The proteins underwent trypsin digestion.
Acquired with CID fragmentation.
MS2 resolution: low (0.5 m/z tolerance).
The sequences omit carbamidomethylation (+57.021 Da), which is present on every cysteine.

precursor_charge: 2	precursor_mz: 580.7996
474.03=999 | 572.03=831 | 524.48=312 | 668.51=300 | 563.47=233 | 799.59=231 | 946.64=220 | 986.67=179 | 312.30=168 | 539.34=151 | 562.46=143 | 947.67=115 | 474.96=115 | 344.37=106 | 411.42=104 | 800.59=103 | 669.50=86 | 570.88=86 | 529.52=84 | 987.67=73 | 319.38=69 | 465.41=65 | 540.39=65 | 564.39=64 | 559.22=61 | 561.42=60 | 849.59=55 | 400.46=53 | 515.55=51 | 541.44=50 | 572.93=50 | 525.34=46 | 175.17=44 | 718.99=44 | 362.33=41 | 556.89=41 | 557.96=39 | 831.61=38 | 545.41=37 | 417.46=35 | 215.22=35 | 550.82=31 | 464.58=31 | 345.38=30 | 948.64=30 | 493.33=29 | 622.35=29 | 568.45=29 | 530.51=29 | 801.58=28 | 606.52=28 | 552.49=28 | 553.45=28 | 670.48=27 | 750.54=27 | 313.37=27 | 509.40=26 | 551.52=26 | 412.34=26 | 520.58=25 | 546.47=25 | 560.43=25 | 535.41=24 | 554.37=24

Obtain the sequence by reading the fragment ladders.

The precursor at m/z 580.7996 with charge 2+ has a neutral mass of 1159.585 Da.

y series read C-terminus first; origin at water plus a proton (19.018):
y2 312.30: +293.28 = possibly H + R (order not shown)
y3 411.42: +99.12 = V
y4 539.34: +127.92 = K/Q
y5 668.51: +129.17 = E
y6 799.59: +131.08 = M
y7 946.64: +147.05 = F
Gap from the last y ion to MH+: 213.95 = possibly D + V, or L/I + T (order not shown)

Starting from a proton (1.007), the b series reads from the N-terminus:
b2 215.22: +214.21 = possibly D + V, or L/I + T (order not shown)
b3 362.33: +147.11 = F
b4 493.33: +131.00 = M
b5 622.35: +129.02 = E
b6 750.54: +128.19 = K/Q
b7 849.59: +99.05 = V
b8 986.67: +137.08 = H
Delta (MH+ - H2O - last b): 155.91 = R

That gives (214.21 Da)FME(K/Q)VHR; these steps do not settle the rest.

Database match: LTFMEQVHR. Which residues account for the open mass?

LT accounts for the 214.21 gap (calc. 214.132).
Calculated mass 1159.581 Da; observed 1159.585 Da.

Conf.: 99%
Matched peaks:
* 474.03 = y7++
* 572.03 = precursor-H2O++
* 524.48 = y8++
* 668.51 = y5
* 799.59 = y6
* 946.64 = y7
* 986.67 = b8
* 312.30 = y2
* 539.34 = y4
* 947.67 = y7 isotope
* 344.37 = b3-H2O
* 411.42 = y3
* 800.59 = y6 isotope
* 669.50 = y5 isotope
* 987.67 = b8 isotope
* 540.39 = y4 isotope
* 849.59 = b7
* 362.33 = b3
* 831.61 = b7-H2O
* 215.22 = b2
* 493.33 = b4
* 622.35 = b5
* 750.54 = b6
* 412.34 = y3 isotope